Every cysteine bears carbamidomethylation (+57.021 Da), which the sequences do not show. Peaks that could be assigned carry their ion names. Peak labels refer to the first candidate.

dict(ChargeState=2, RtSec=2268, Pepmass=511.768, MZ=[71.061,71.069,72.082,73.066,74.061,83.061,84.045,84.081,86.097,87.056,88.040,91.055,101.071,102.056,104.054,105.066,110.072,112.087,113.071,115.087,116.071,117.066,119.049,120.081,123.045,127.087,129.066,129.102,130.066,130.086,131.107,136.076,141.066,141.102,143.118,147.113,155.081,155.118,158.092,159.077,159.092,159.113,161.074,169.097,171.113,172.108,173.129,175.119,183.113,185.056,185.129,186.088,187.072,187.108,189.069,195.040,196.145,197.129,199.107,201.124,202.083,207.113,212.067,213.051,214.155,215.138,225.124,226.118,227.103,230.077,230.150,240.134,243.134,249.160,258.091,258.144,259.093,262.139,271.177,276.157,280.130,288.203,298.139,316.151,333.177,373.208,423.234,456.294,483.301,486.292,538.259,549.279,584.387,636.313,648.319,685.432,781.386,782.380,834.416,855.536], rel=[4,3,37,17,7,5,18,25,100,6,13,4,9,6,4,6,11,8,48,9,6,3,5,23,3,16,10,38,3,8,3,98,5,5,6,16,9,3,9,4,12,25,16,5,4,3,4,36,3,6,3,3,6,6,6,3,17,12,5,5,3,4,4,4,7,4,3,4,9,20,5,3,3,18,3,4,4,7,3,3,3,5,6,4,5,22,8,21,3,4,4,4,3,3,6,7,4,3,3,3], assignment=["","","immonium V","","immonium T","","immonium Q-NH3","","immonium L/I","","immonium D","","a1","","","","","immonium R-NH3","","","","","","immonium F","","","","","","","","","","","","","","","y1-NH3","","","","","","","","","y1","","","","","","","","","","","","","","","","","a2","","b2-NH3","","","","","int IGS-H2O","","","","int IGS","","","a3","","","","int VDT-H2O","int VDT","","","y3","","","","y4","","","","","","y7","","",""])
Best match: QIGSVDTFR - 0.65
Observed mass: 1021.521 Da

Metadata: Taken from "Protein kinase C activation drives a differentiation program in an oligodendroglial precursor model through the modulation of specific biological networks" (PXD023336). The biological material was derived from Homo sapiens. Sample details: strain: MO3.13 oligodendroglial cell line; material: cells; treatment: untreated control; medium: DMEM high glucose with 10% FBS. Proteins were subjected to digestion with trypsin. Recorded with HCD fragmentation (instrument: Q Exactive).